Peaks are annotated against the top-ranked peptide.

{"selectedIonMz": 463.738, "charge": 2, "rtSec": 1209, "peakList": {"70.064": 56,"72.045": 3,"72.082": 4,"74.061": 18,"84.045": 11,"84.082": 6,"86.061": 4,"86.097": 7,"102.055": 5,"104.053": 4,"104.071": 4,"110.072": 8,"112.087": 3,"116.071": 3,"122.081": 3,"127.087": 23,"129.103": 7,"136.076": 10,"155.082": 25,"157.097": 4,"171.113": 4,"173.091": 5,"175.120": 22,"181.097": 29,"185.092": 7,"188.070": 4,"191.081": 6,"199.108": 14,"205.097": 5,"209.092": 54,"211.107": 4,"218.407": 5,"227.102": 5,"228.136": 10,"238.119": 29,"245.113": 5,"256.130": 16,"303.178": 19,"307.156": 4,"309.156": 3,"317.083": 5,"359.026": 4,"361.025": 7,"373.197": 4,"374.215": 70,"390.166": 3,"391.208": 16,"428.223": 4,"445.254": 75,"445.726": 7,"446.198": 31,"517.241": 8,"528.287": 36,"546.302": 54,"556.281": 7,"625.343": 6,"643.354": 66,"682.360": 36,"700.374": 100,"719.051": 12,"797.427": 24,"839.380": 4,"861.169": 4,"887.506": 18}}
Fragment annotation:
175.120: y1+ +R
303.178: y2+ +Q
374.215: y3+ +A
445.254: y4+ +A
546.302: y5+ +T
643.354: y6+ +P
700.374: y7+ +G
797.427: y8+ +P
227.102: b2+ +EP
428.223: y4-NH3+
528.287: y5-H2O+
625.343: y6-H2O+
682.360: y7-H2O+
209.092: b2-H2O+
102.055: a1+
199.108: a2+
256.130: a3+
127.087: int(PG-CO)
155.082: int(PG)
173.091: int(TA)
70.064: imm. P
74.061: imm. T
84.045: imm. E-H2O
112.087: imm. R-NH3
Peptide call: EPGPTAAQR, 0.99
Modifications: none
Molecular formula: C38H63N13O14
Backbone bonds with an ion: 8 of 8
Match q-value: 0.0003
Source protein: Osteopetrosis-associated transmembrane protein 1 (OSTM1, Q86WC4)
Location: 2-10
Organism: Homo sapiens
Precursor neutral mass: 925.461 Da
Residues whose order the peaks leave open: none

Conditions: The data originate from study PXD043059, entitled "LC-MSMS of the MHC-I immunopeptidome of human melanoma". The sample is from Homo sapiens. Conditions of this sample: extract: MHC class I immunoprecipitated peptides. No protease was added before measurement. Run on orbitrap.